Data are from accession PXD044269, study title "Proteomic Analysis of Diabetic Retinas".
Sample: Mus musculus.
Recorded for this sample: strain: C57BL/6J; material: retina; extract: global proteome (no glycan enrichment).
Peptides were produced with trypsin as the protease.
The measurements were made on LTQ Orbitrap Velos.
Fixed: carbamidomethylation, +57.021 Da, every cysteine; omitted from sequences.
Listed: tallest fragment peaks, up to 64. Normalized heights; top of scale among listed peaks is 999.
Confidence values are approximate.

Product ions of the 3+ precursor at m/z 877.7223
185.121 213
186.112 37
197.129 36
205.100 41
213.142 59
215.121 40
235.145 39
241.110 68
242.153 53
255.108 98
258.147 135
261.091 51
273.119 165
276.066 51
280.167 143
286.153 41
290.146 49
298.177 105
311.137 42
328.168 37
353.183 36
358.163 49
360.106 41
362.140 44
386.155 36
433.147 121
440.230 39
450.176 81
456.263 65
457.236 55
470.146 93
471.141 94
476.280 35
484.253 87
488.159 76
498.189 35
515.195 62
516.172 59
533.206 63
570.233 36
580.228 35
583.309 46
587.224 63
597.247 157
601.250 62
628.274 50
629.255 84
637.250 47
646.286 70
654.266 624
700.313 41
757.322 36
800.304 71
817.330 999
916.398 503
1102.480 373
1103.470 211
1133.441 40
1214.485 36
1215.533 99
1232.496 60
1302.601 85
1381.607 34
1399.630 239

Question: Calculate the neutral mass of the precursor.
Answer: The expression (m/z − 1.00728) × 3 evaluates to 2630.145 Da.

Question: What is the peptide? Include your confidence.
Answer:
1. GNTMEIQEDDVPSLWVYGFCDR (confidence 99%)

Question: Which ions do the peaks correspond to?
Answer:
290.146,y2
450.176,y3
597.247,y4
654.266,y5
817.330,y6
916.398,y7
1102.480,y8
1302.601,y10
273.119,b3
533.206,b5
646.286,b6
1133.441,b10
1232.496,b11
433.147,y3-NH3
800.304,y6-NH3
255.108,b3-H2O
515.195,b5-H2O
516.172,b5-NH3
628.274,b6-H2O
629.255,b6-NH3
757.322,b7-NH3
197.129,VP internal
261.091,ME internal
276.066,CD internal
280.167,PSL-H2O internal
286.153,WV internal
298.177,PSL internal
360.106,EDD internal
362.140,TME internal
484.253,PSLW internal
488.159,QEDD internal

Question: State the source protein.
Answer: Beta-crystallin B1 (Crybb1, Q9WVJ5), residues 159 to 180.